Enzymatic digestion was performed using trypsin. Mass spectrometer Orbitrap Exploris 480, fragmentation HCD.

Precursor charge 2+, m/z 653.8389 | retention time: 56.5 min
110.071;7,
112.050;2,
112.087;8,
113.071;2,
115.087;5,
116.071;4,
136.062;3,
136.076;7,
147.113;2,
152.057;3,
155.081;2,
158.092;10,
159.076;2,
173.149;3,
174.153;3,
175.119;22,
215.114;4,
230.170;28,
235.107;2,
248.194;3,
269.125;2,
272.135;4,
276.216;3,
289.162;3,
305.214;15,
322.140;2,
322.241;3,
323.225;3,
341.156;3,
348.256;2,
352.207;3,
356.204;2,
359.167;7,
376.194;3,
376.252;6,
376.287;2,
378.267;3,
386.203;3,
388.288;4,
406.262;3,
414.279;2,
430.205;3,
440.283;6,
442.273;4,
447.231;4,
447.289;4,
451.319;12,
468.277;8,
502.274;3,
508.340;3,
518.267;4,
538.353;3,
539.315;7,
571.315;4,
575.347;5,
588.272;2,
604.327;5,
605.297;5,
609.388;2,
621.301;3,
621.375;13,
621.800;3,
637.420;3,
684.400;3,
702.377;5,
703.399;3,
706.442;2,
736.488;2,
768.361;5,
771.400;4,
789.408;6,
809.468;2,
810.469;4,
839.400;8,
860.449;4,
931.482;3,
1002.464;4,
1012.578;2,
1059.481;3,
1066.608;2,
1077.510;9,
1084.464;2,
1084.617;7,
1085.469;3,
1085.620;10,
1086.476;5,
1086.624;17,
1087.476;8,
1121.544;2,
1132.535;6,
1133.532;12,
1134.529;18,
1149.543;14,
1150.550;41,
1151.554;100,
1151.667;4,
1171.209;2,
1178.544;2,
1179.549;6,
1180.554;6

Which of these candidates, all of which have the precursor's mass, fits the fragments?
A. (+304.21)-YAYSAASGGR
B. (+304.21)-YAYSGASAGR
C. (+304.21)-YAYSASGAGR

A; (+304.21)-YAYSAASGGR. The b and y ions that match come to 14 for A, 9 for B and 11 for C.

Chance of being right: 99%
Explained peaks:
m/z 112.087: immonium R-NH3
m/z 136.076: immonium Y
m/z 158.092: y1-NH3
m/z 175.119: y1
m/z 215.114: y2-NH3
m/z 272.135: y3-NH3
m/z 289.162: y3
m/z 305.214: cleaved tag
m/z 322.140: int(AYS)
m/z 359.167: y4-NH3
m/z 376.194: y4
m/z 430.205: y5-NH3
m/z 440.283: a1
m/z 447.231: y5
m/z 468.277: b1
m/z 518.267: y6
m/z 539.315: b2
m/z 588.272: y7-NH3
m/z 605.297: y7
m/z 702.377: b3
m/z 768.361: y8
m/z 771.400: b4-H2O
m/z 789.408: b4
m/z 839.400: y9
m/z 860.449: b5
m/z 931.482: b6